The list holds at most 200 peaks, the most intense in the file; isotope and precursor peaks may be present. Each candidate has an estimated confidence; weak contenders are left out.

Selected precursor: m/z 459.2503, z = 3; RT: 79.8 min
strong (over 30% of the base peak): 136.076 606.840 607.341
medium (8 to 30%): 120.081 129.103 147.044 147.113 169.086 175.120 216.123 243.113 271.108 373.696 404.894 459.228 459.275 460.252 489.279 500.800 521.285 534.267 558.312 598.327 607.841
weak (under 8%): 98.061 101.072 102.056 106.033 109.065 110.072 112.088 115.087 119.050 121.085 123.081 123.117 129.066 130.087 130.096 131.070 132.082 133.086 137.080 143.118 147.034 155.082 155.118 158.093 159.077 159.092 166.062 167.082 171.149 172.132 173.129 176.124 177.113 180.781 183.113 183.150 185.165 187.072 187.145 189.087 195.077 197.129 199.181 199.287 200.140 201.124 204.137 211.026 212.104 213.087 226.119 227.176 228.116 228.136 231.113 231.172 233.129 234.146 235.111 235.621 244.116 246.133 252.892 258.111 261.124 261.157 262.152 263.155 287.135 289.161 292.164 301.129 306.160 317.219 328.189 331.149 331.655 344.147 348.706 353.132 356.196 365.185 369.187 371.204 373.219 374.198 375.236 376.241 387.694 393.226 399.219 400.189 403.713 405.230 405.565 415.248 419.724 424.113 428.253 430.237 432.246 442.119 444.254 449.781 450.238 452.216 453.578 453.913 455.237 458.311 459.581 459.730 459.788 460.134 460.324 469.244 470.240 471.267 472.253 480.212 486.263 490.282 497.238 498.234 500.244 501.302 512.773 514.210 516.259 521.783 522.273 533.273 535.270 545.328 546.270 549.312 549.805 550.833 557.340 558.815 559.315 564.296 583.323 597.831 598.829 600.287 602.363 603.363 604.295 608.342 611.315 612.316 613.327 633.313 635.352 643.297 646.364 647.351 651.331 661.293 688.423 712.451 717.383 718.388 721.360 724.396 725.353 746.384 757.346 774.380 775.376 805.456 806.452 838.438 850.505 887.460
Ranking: {"YPDREILNLSR": "99%"}
Modified residues: none
Elemental formula: C60H98N18O19
Theoretical neutral mass: 1374.7256 Da
Matched intensity: 56%
Bond coverage: 9 of 10
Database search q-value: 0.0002
Precursor neutral mass: 1374.729 Da
Residues the ladder does not order: R4-E5
Fragment annotation:
175.12 y1
262.15 y2
375.24 y3
489.28 y4
602.36 y5
500.80 y8++
558.31 y9++
606.84 y10++
404.89 y10+++
261.12 b2
661.29 b5
331.15 b5++
774.38 b6
387.69 b6++
887.46 b7
158.09 y1-NH3
471.27 y4-H2O
472.25 y4-NH3
549.31 y9-H2O++
549.81 y9-NH3++
597.83 y10-H2O++
598.33 y10-NH3++
243.11 b2-H2O
757.35 b6-NH3
233.13 a2
746.38 a6
453.58 precursor-NH3+++
173.13 int LS-CO
183.11 int LS-H2O
199.18 int IL-CO
200.14 int LN-CO
201.12 int LS
213.09 int PD
227.18 int IL
228.14 int LN
369.19 int PDR
428.25 int LNLS
498.23 int PDRE
611.32 int PDREI
724.40 int PDREIL
102.06 immonium E
112.09 immonium R-NH3
136.08 immonium Y
137.08 immonium Y isotope
176.12 y1 isotope
244.12 b2-H2O isotope
263.16 y2 isotope
376.24 y3 isotope
405.23 y10+++ isotope
405.57 y10+++ 2nd isotope
453.91 precursor-NH3+++ isotope
490.28 y4 isotope
501.30 y8++ isotope
558.82 y9++ isotope
559.32 y9++ 2nd isotope
598.83 y10-NH3++ isotope
603.36 y5 isotope
607.34 y10++ isotope
607.84 y10++ 2nd isotope
608.34 y10++ 3rd isotope
612.32 int PDREI isotope

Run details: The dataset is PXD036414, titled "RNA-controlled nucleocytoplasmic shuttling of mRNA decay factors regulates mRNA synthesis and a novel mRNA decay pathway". The sample was obtained from Saccharomyces cerevisiae. Sample details: treatment: anti-FLAG pull-down (bait Xrn1-FLAG); extract: SDS-PAGE in-gel tryptic digest. Digest: trypsin. Spectra from Q Exactive, fragmentation method HCD.